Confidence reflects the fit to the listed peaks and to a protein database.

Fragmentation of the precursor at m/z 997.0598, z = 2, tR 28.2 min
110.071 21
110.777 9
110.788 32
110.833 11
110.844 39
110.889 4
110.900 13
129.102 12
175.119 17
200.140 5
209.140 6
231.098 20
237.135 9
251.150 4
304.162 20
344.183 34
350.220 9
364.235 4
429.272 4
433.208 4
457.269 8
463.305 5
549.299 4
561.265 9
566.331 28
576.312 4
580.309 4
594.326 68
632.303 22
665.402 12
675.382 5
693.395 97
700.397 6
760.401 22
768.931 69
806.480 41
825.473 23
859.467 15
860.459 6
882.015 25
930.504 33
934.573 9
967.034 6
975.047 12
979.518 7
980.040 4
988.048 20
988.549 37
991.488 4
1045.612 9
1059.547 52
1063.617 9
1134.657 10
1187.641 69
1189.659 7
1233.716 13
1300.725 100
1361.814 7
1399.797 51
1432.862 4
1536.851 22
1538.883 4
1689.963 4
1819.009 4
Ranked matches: {"TELLHVIKEAVKAQEER": "99%"}
Modified residues: none
Chemical formula: C87H149N25O28
From protein: Conserved hypothetical archaeal protein (MMP0091, Q6M127)
Location: 95-111
Observed mass: 1992.105 Da
Residues the ladder does not order: T1-E2
Interpreted peaks:
110.071 immonium H
175.119 y_1
200.140 int KA
209.140 int HV-CO
231.098 b_2
237.135 int HV
251.150 int LH
304.162 y_2
344.183 b_3
350.220 int LHV
364.235 int LLH
429.272 a_4
433.208 y_3
457.269 b_4
463.305 int LLHV
561.265 y_4
566.331 a_5
576.312 b_5-H2O
594.326 b_5
632.303 y_5
665.402 a_6
675.382 b_6-H2O
693.395 b_6
700.397 y_12(2+)
760.401 y_6
768.931 y_13(2+)
806.480 b_7
825.473 y_14(2+)
859.467 y_7
882.015 y_15(2+)
930.504 y_8
934.573 b_8
988.048 precursor-H2O(2+)
988.549 precursor-NH3(2+)
1045.612 b_9-H2O
1059.547 y_9
1063.617 b_9
1134.657 b_10
1187.641 y_10
1233.716 b_11
1300.725 y_11
1361.814 b_12
1399.797 y_12
1432.862 b_13
1536.851 y_13
1689.963 b_15
1819.009 b_16

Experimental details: The study covers Nitratidesulfovibrio vulgaris str. Hildenborough and Methanococcus maripaludis S2. The protein sample was treated with trypsin for digestion. The measurements used Orbitrap Exploris 480 as the mass spectrometer and HCD for fragmentation.